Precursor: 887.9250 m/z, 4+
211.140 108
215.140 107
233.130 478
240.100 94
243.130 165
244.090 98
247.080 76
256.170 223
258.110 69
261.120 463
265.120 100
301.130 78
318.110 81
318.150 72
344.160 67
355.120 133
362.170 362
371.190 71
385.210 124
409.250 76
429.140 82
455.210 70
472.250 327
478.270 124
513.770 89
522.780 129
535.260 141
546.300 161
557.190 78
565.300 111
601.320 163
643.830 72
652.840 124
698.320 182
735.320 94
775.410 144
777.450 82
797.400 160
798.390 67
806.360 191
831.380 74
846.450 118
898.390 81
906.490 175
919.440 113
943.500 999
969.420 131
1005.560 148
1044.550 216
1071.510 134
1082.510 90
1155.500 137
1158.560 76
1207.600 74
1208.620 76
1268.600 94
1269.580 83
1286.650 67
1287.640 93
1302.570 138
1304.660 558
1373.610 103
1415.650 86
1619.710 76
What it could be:
  AALEQDMAFWYGPHWQEAIPYTPATQHYVK - 90%
Modified residues: none | Molecular formula: C167H230N40O45S | Precursor error: +1.4 ppm | Bond coverage: 10 of 29 | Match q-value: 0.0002 | From protein: Heme oxygenase 1 (Hmox1, P06762) | Protein positions: 87-116 | Taxon: Rattus norvegicus | Order not shown by the fragments: A1-L3, Q5-I19, T25-Q26, Y28-K30
Identified fragments: 943.500 = y8, 1304.660 = y11, 362.170 = PYT internal, 472.250 = y8^2, 256.170 = b3, 1044.550 = y9, 546.300 = y4, 775.410 = y6, 535.260 = PATQH internal, 522.780 = y9^2, 385.210 = b4, 652.840 = y11^2, 846.450 = y7, 1287.640 = y11-17, 513.770 = y9-18^2, 318.110 = DMA internal, 409.250 = y3, 1207.600 = y10, 643.830 = y11-18^2, 1286.650 = y11-18, 344.160 = PYT-18 internal

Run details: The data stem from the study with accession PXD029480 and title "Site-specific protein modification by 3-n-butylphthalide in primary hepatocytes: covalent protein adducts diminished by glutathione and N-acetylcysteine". The sample analysed here came from Rattus norvegicus. The digest was prepared with trypsin. Measurements were performed with Q Exactive HF-X as the instrument.